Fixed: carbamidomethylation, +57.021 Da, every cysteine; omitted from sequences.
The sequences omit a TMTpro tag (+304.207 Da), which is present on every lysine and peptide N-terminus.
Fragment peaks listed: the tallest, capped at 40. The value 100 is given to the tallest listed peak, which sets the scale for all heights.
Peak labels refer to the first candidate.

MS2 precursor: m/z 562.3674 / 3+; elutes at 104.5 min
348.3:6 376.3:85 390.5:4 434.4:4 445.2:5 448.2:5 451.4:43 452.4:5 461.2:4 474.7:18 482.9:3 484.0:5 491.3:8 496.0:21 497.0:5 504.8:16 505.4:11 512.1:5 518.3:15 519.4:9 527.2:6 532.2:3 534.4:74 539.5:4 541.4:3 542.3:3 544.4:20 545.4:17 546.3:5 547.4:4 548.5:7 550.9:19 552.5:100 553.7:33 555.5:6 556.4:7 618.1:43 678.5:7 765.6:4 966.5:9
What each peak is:
434.4  y(1)-NH3
451.4  y(1)
452.4  y(1) iso1
496.0  b(6)-H2O++
504.8  b(6)++
544.4  y(7)-NH3++ or y(7)-H2O++
552.5  b(7)-H2O++
618.1  b(8)++
Candidates, best first: {"LYVVQTLIK": 0.45}
Neutral mass: 1684.080 Da

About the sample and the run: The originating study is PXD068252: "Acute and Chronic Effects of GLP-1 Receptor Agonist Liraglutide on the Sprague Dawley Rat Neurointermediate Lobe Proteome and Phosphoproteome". This one is from Rattus norvegicus. Experimental condition: material: neurointermediate lobe of pituitary; strain: Sprague Dawley; fraction: 12. The proteins were cleaved with trypsin. Peptides were fragmented with CID and the spectra were recorded on Orbitrap Fusion Lumos. Low-resolution MS/MS; allow 0.5 m/z on fragment masses.